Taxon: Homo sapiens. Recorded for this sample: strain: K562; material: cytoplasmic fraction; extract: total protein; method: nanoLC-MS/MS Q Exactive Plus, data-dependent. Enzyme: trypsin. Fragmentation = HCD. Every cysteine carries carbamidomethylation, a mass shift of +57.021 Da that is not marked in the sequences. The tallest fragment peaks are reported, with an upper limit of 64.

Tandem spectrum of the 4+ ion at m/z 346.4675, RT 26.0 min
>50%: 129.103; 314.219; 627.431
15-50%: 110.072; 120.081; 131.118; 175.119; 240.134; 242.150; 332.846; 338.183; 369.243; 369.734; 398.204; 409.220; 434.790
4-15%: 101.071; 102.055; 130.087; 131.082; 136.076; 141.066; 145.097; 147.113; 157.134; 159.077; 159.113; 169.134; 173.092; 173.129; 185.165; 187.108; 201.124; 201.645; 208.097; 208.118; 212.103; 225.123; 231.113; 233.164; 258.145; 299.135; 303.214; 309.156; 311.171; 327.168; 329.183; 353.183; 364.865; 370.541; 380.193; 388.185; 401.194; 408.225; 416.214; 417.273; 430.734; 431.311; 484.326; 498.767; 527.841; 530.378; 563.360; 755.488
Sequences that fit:
1. VGTASVLQPVKKR, almost certain
PTMs: none
Chemical formula: C61H111N19O17
Calculated mass: 1381.8405 Da
Intensity explained: 59%
Cleavages seen: 10 of 12
Protein: Transcriptional regulator QRICH1 (QRICH1, Q2TAL8)
Position in protein: 236-248
Assigned peaks:
mz,ion
101.071,imm. Q
129.103,a_2
131.082,GT-28 internal
141.066,GT-18 internal
145.097,TA-28 internal
159.077,GT internal
159.113,SV-28 internal
173.092,TA internal
175.119,y_1
187.108,SV internal
240.134,b_3-18
242.150,LQ internal
258.145,b_3
303.214,y_2
311.171,b_4-18
314.219,y_5^2+
329.183,b_4
369.734,y_6-17^2+
398.204,b_5-18
416.214,b_5
431.311,y_3
434.790,y_7^2+
484.326,y_8^2+
527.841,y_9^2+
530.378,y_4
563.360,y_10^2+
627.431,y_5
755.488,y_6